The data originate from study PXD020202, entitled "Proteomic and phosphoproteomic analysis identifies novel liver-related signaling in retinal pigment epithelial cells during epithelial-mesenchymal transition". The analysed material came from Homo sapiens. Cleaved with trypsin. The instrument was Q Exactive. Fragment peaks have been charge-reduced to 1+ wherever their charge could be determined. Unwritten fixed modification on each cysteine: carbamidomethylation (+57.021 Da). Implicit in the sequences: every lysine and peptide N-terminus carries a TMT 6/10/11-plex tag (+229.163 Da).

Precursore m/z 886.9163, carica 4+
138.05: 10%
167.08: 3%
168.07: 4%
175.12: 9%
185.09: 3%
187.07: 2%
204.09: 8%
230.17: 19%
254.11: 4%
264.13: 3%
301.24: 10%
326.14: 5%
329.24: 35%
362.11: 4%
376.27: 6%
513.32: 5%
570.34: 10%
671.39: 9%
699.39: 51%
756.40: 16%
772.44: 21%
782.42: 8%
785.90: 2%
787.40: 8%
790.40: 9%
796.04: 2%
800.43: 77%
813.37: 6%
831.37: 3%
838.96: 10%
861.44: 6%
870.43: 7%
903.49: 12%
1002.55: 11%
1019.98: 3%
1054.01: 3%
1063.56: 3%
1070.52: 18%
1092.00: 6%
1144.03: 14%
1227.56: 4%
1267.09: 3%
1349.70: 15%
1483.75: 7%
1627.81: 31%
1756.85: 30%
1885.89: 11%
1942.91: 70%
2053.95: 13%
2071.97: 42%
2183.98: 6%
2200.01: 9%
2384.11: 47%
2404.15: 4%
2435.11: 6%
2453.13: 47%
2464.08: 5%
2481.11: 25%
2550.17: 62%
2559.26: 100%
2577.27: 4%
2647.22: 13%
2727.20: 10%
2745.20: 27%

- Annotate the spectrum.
  175.12 y1
787.40 y8
1070.52 y11
1483.75 y15
785.90 y16++
1627.81 y17
1756.85 y18
1885.89 y19
1942.91 y20
2071.97 y21
2200.01 y22
1144.03 y23++
2384.11 y24
2745.20 y27
329.24 b1
513.32 b3
570.34 b4
699.39 b5
800.43 b6
2053.95 y21-H2O
1092.00 y22-NH3++
2453.13 y25-H3PO4
2550.17 y26-H3PO4
2647.22 y27-H3PO4
2727.20 y27-H2O
782.42 b6-H2O
1063.56 b9-H3PO4
301.24 a1
671.39 a5
772.44 a6
167.08 internal PS-H2O
185.09 internal PS
187.07 internal GE
362.11 internal PPS[Phospho]
230.17 tag ion

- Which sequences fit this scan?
  VPSGETPPS[Phospho]PSQEGEEGSGLSRPGEAGLGGQER
Match probability: 99%

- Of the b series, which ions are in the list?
  b1, b3, b4, b5 and b6.

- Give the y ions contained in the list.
  y1, y8, y11, y15, y16, y17, y18, y19, y20, y21, y22, y23, y24 and y27.

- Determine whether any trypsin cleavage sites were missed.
  No missed sites.